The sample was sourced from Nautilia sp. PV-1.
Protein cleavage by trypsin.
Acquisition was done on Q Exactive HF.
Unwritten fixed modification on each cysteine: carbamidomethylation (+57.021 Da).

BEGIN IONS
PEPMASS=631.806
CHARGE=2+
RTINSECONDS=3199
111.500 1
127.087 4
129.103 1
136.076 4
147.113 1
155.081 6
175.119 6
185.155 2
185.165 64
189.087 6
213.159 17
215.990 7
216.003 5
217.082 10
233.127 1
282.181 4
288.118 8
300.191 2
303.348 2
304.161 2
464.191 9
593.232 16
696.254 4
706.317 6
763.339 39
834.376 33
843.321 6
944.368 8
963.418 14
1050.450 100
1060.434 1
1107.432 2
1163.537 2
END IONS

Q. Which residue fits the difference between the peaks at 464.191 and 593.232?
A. Gap of 129.041 observed, consistent with residue mass 129.043 for glutamate (E).

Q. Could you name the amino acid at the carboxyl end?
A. R = arginine.

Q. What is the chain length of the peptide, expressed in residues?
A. The peptide is 11 residues long.

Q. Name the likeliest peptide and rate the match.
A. VISEAGIECER
Match confidence: 99%

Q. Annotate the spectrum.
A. y1 (175.119) | y2 (304.161) | y3 (464.191) | y4 (593.232) | y5 (706.317) | y6 (763.339) | y7 (834.376) | y8 (963.418) | y9 (1050.450) | y10 (1163.537) | b2 (213.159) | b3 (300.191) | b3-H2O (282.181) | a2 (185.165) | internal SE-CO (189.087) | internal SE (217.082) | internal SEA (288.118)

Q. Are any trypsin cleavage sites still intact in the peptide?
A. No.